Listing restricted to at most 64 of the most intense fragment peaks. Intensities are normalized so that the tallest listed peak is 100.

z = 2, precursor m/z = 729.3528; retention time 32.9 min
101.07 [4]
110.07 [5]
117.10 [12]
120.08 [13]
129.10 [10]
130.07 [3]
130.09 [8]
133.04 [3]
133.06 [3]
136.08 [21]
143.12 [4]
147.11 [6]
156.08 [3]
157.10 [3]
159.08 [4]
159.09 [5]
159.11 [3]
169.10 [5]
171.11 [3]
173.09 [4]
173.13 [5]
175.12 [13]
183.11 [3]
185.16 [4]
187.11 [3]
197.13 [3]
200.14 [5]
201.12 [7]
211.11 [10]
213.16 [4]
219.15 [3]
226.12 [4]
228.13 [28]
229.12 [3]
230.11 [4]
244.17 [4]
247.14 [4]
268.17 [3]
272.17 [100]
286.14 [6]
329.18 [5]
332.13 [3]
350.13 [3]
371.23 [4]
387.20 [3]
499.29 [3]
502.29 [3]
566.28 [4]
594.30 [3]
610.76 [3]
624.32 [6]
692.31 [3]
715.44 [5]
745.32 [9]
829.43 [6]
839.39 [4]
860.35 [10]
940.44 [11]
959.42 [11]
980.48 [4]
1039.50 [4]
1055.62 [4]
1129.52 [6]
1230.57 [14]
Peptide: VQTGLVDGWDDPR, probability 0.99
Modified residues: none
Formula: C63H96N18O22
Calculated monoisotopic mass: 1456.6947 Da
Matched intensity: 54%
Precursor neutral mass: 1456.691 Da
Cleavage: one end was not made by the enzyme
Interpreted peaks: [(175.12, "y1"), (272.17, "y2"), (387.20, "y3"), (745.32, "y6"), (860.35, "y7"), (959.42, "y8"), (1129.52, "y10"), (1230.57, "y11"), (228.13, "b2"), (329.18, "b3"), (499.29, "b5"), (211.11, "b2-NH3"), (200.14, "a2"), (143.12, "internal-GL-CO"), (159.08, "internal-TG"), (171.11, "internal-GL"), (185.16, "internal-LV-CO"), (213.16, "internal-LV"), (230.11, "internal-QT"), (371.23, "internal-TGLV"), (101.07, "immonium Q"), (159.09, "immonium W")]

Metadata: Sample organism: Arabidopsis thaliana. Experimental condition: material: anthers; time: flower stage 12-15; genotype: wild type; extract: anti-FLAG immunoprecipitation. Peptides were generated by digestion with trypsin. Instrument used: LTQ. Fragmentation used: HCD.